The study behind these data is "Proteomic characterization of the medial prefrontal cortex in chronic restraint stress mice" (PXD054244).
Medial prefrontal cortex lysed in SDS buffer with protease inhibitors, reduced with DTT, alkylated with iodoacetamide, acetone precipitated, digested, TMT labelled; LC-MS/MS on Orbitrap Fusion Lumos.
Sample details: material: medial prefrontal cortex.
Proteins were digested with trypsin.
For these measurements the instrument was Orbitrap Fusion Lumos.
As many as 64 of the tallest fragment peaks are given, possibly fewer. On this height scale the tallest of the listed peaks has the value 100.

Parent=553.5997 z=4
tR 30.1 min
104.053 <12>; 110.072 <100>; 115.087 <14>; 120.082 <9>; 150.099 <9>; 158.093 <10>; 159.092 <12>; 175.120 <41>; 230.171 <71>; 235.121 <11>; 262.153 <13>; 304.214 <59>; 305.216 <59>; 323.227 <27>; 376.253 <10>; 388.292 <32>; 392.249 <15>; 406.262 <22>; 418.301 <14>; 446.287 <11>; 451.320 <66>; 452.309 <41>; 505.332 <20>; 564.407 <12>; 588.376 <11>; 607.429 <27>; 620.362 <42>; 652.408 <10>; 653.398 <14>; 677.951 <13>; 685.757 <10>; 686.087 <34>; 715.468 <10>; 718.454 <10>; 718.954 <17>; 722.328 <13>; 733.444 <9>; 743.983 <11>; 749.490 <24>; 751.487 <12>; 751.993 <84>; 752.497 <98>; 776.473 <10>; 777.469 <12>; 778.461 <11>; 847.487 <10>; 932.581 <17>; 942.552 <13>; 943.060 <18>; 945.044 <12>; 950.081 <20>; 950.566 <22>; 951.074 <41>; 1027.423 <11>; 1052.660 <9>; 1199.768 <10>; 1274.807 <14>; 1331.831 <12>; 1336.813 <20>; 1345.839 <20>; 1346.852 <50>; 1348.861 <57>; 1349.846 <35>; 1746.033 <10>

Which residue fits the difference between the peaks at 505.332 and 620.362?
The spacing comes out at 115.030. That corresponds to aspartate (D), residue mass 115.027.

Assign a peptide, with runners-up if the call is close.
(+304.21)-SIDLNK(+304.21)PIDK(+304.21)R, 99%

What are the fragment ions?
175.120,y1
607.429,y2
304.214,y2 2+
932.581,y5
392.249,b1
505.332,b2
620.362,b3
733.444,b4
847.487,b5
158.093,y1-NH3
305.216,intact tag

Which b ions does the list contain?
b1, b2, b3, b4 and b5.

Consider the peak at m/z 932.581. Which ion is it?
m/z 932.581 is identified as y5, representing the last 5 residues (PIDKR), charge 1+.